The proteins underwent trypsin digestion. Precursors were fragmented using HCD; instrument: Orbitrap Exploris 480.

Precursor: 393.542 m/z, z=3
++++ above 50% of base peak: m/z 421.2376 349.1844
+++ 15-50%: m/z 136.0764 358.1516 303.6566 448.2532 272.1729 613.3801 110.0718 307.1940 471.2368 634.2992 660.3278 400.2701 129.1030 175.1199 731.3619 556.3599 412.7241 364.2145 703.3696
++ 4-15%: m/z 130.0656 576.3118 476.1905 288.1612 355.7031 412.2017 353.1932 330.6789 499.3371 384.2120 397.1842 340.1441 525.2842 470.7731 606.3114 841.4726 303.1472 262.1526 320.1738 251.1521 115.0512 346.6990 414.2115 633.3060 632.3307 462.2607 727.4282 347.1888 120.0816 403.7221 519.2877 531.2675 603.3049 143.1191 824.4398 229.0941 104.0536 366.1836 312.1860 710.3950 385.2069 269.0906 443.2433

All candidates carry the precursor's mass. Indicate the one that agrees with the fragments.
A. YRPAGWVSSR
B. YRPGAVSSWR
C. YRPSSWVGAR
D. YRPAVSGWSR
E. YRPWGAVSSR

Candidate E: YRPWGAVSSR.

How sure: high
Fragment matches: 136.0764 [imm Y], 175.1199 [y1], 262.1526 [y2], 303.1472 [b2-NH3], 320.1738 [b2], 349.1844 [y3], 366.1836 [b6 2+], 412.2017 [int PWGA], 448.2532 [y4], 519.2877 [y5], 576.3118 [y6], 603.3049 [b4], 632.3307 [a5], 660.3278 [b5], 703.3696 [a6], 731.3619 [b6]
Probable co-eluting peptide: GYHLYVGGNGGVKPR (4+), giving 272.1729 [y2], 358.1516 [b3], 400.2701 [y3], 471.2368 [b4], 499.3371 [y4], 556.3599 [y5], 613.3801 [y6], 634.2992 [b5], 727.4282 [y7], 841.4726 [y9]